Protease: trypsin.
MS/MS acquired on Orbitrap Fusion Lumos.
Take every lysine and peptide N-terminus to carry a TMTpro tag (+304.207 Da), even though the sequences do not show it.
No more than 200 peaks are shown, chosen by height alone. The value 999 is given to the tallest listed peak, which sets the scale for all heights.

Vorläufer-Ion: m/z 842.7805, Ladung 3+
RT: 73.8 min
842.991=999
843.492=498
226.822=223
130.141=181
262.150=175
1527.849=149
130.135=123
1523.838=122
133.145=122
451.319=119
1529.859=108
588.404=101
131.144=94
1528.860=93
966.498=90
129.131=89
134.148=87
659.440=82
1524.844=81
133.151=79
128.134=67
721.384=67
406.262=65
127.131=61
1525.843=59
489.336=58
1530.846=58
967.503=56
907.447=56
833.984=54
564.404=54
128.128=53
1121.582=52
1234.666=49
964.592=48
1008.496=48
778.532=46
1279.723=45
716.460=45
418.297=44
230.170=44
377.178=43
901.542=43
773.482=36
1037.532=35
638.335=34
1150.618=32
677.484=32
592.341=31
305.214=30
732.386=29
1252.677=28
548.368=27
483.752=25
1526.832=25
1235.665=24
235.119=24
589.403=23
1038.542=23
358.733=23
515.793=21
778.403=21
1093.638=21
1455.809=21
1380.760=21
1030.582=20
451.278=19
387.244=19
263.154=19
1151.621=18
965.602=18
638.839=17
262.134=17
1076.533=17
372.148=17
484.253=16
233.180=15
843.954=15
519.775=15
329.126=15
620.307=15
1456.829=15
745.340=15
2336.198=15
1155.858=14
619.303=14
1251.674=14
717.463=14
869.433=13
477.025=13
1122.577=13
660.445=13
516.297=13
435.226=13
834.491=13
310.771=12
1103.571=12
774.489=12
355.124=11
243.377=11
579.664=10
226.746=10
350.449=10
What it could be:
1) IAVAGGQENMTLAPHLLEN[Deamidated]SR: confident, 99%
PTMs: deamidation on N19
Chemical formula: C102[13C]7H181N29[15N]2O35S
Theoretical neutral mass: 2525.3233 Da
Precursor mass error: -1.4 ppm
Intensity explained: 35%
Source protein: Probable acetyl-CoA acetyltransferase (Bd2095, Q6MLB9)
Position in protein: 109-129
Measured neutral mass: 2525.320 Da
Matched peaks: 262.150 is y2 | 377.178 is y3 | 619.303 is y5 | 732.386 is y6 | 435.226 is y7^2 | 966.498 is y8 | 483.752 is y8^2 | 1037.532 is y9 | 1150.618 is y10 | 1251.674 is y11 | 418.297 is b1 | 489.336 is b2 | 588.404 is b3 | 659.440 is b4 | 716.460 is b5 | 773.482 is b6 | 901.542 is b7 | 1030.582 is b8 | 372.148 is int QEN | 305.214 is intact tag | 127.131 is reporter | 128.128 is reporter | 128.134 is reporter | 129.131 is reporter | 130.135 is reporter | 130.141 is reporter | 131.144 is reporter | 133.145 is reporter | 133.151 is reporter | 134.148 is reporter | 263.154 is y2 iso1 | 484.253 is y8^2 iso1 | 589.403 is b3 iso1 | 660.445 is b4 iso1 | 717.463 is b5 iso1 | 774.489 is b6 iso1 | 967.503 is y8 iso1 | 1038.542 is y9 iso1 | 1151.621 is y10 iso1